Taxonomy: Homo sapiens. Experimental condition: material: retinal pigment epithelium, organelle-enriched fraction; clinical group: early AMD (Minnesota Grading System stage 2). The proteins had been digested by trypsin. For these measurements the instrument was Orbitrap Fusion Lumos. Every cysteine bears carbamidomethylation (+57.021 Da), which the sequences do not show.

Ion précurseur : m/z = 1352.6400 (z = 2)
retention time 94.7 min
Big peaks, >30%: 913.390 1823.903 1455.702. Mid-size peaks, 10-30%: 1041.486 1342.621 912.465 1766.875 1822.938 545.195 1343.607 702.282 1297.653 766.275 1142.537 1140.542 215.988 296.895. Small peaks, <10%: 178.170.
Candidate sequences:
1. GYENGNFVGPTIISN(deam)VKPNMTCYK, strong, 90%
PTMs: deamidation on N15
Chemical formula: C119H182N30O38S2
Precursor mass error: -0.7 ppm
Intensity explained: 72%
Order not fixed by the main ion series: G1-V8, P10-I12, S14-N15, P18-N19, M20-K24
Fragment ions:
y5: 702.28
y7 +PN: 913.39
y8 +K: 1041.49
y9 +V: 1140.54
y11 +SN(deam): 1342.62
y12 +I: 1455.70
y15 +PTI: 1766.88
y16 +G: 1823.90
y16++: 912.47